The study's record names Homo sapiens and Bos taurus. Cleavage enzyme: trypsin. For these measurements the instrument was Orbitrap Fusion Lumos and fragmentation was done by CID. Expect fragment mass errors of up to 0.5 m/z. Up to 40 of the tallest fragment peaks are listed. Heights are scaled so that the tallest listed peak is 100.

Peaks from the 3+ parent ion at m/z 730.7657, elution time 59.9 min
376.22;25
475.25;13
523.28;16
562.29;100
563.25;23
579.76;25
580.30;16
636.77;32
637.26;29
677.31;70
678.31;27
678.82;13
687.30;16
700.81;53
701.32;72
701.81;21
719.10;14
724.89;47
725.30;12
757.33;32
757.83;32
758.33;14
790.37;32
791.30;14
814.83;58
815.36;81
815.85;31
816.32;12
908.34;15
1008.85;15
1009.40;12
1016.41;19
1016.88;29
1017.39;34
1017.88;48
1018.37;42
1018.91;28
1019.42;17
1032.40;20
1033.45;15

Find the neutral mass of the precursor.
Neutral mass: 2189.275 Da; formula: (m/z − 1.00728) × 3.

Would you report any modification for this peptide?
Yes - a TMT 6/10/11-plex tag on the N-terminus, a TMT 6/10/11-plex tag on K3 and a TMT 6/10/11-plex tag on K13.

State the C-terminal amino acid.
Lysine (K).

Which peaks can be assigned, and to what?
{"y3": 562.29, "b10++": 815.36, "b8++": 701.32, "y4": 677.31, "prec-H2O+++": 724.89, "b7++": 636.77, "b9++": 757.83, "y5": 790.37, "y4 M+1": 678.31, "b6++": 579.76, "y1": 376.22, "y3 M+1": 563.25, "y7": 1032.40, "b5++": 523.28, "y7 M+1": 1033.45, "b12++": 908.34, "y5 M+1": 791.30, "y2": 475.25}

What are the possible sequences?
(tmt)-GYK(tmt)HTLNQIDSVK(tmt) 0.99